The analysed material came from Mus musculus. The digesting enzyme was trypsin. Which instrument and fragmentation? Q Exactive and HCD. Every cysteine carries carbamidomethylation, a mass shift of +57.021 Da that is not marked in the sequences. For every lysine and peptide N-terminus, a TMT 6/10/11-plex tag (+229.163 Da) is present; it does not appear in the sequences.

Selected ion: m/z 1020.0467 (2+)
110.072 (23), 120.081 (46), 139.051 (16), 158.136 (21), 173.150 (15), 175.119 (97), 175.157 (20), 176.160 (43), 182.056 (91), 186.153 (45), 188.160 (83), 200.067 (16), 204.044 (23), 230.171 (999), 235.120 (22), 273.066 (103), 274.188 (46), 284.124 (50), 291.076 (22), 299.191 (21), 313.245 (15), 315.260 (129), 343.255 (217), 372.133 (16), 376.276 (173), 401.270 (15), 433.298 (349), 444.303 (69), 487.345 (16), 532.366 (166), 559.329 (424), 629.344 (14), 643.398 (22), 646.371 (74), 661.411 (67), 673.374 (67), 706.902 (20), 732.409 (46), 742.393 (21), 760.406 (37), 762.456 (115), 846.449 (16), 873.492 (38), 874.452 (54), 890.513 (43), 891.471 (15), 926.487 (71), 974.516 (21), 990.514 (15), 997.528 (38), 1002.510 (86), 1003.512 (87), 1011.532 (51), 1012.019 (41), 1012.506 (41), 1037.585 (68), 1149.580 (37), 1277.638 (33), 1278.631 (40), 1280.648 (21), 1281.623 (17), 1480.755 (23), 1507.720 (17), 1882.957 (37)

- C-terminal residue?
  It is lysine (K).

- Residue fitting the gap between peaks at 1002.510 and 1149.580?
  A gap of 147.070 fits phenylalanine (F), residue mass 147.068.

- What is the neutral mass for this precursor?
  (m/z − 1.00728) × 2 = 2038.079 Da.

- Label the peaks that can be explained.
  376.276 -> y1+ +K; 433.298 -> y2+ +G; 532.366 -> y3+ +V; 661.411 -> y4+ +E; 762.456 -> y5+ +T; 890.513 -> y6+ +Q; 1037.585 -> y7+ +F; 1480.755 -> y11+; 343.255 -> b1+ +L; 444.303 -> b2+ +T; 559.329 -> b3+ +D; 673.374 -> b4+ +N; 760.406 -> b5+ +S; 874.452 -> b6+ +N; 1002.510 -> b7+ +Q; 1149.580 -> b8+ +F; 1277.638 -> b9+ +Q; 1507.720 -> b11+ +TE; 643.398 -> y4-H2O+; 873.492 -> y6-NH3+; 742.393 -> b5-H2O+; 315.260 -> a1+; 732.409 -> a5+; 846.449 -> a6+; 974.516 -> a7+; 1011.532 -> p-NH3++; 120.081 -> imm. F; 230.171 -> whole tag; 1003.512 -> b7+ isotope; 1278.631 -> b9+ isotope

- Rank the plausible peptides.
  LTDNSNQFQTEVGK
P(correct): 0.99